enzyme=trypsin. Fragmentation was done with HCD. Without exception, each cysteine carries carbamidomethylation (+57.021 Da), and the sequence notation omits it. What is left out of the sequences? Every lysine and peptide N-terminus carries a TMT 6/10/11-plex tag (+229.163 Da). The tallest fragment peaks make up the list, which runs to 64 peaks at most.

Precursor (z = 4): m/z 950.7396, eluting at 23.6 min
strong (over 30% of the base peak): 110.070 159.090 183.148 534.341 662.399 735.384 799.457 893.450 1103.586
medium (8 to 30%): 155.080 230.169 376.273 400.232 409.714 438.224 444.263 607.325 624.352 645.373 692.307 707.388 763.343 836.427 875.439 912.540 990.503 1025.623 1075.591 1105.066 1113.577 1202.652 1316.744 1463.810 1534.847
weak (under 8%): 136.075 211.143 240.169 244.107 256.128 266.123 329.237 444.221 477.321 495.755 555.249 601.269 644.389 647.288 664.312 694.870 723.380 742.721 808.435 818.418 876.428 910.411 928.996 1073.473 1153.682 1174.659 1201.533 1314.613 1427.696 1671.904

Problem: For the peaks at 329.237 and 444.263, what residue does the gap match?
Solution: Observed 115.026, residue mass 115.027, matched to aspartate (D).

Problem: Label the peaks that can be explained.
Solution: 110.070 immonium H, 136.075 immonium Y, 155.080 internal GP, 159.090 immonium W, 183.148 internal PI-CO, 211.143 internal PI, 230.169 intact tag, 244.107 internal WG, 256.128 internal TGP, 266.123 internal QH, 329.237 b1, 376.273 y1, 400.232 y5 2+, 444.263 b2, 477.321 y2, 534.341 y3, 555.249 internal PGTNGQ, 607.325 b3, 644.389 y4-H2O, 645.373 y4-NH3, 662.399 y4, 707.388 a4, 735.384 b4, 742.721 y18 3+, 799.457 y5, 808.435 a5, 818.418 b5-H2O, 836.427 b5, 875.439 b6-H2O, 876.428 b6-NH3, 893.450 b6, 912.540 y6, 928.996 y14 2+, 990.503 b7, 1025.623 y7, 1075.591 a8, 1103.586 b8, 1105.066 y18-NH3 2+, 1113.577 y18 2+, 1153.682 y8, 1174.659 a9, 1202.652 b9, 1316.744 y9, 1463.810 y10, 1534.847 y11, 1671.904 y12

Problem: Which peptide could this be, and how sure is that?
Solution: VDYQTGPIVWGEPGTNGQHAFYQLIHQGTK (99%)

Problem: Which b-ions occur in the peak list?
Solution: b1, b2, b3, b4, b5, b6, b7, b8 and b9.